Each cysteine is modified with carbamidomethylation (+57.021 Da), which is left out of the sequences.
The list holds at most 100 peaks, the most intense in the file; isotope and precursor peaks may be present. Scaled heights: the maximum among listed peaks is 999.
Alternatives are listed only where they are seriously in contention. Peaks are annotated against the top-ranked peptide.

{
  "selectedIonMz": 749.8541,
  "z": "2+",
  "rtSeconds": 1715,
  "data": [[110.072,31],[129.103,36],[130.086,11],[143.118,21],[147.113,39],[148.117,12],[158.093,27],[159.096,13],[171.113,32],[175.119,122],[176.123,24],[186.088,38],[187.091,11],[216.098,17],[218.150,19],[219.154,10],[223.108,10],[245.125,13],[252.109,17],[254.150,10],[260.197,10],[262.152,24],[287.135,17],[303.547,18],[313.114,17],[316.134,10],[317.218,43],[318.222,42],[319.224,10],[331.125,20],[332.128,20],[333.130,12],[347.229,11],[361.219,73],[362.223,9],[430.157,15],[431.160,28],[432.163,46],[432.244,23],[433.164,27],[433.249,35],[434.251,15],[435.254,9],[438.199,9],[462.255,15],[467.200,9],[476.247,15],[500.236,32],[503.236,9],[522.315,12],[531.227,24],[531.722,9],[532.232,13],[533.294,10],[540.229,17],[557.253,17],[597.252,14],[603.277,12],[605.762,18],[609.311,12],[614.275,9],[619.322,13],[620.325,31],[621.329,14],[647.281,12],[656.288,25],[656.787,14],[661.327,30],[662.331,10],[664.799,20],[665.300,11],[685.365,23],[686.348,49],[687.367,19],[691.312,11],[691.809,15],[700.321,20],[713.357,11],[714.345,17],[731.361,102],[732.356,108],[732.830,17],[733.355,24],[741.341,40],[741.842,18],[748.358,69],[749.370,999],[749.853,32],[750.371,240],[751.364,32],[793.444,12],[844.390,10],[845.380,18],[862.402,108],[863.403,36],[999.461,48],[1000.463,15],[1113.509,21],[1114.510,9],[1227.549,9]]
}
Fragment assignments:
- y1, 175.119
- y2, 262.152
- y3, 361.219
- y4, 476.247
- y6, 661.327
- y8, 862.402
- y9, 999.461
- y9(2+), 500.236
- y10, 1113.509
- y10(2+), 557.253
- y11, 1227.549
- y11(2+), 614.275
- y12(2+), 664.799
- y13(2+), 700.321
- b2, 171.113
- y1-NH3, 158.093
- y2-NH3, 245.125
- y8-H2O, 844.390
- y8-NH3, 845.380
- y11-NH3(2+), 605.762
- y12-NH3(2+), 656.288
- y13-H2O(2+), 691.312
- y13-NH3(2+), 691.809
- b3-H2O, 254.150
- a2, 143.118
- prec-NH3(2+), 741.341
- prec(2+), 749.853
- int(GQ), 186.088
- int(TN), 216.098
- int(NH), 252.109
- int(ATN), 287.135
- int(TNNH), 467.200
- imm H, 110.072
- y1+i, 176.123
- int(GQ)+i, 187.091
- y3+i, 362.223
- y12-NH3(2+)+i, 656.787
- y6+i, 662.331
- y12(2+)+i, 665.300
- prec-NH3(2+)+i, 741.842
- y8+i, 863.403
- y9+i, 1000.463
- y10+i, 1114.510
Best candidate: VATNNHNSGQDVSR 0.99
Modifications: none
Chemical formula: C58H95N23O24
Calculated mass: 1497.6920 Da
Precursor error: +1.1 ppm
Matched intensity: 31%
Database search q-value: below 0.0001
Protein's organism: Staphylococcus aureus
Observed mass: 1497.694 Da
Residues whose order the peaks leave open: N7-S8, G9-Q10

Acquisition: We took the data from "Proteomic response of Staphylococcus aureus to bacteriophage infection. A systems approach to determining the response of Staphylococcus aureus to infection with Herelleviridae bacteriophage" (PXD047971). The sample material stems from Staphylococcus aureus. The sample: strain: SA191REV (sequence type 239); material: cells; medium: LB. The proteins underwent trypsin digestion. Analysis was carried out on Q Exactive HF.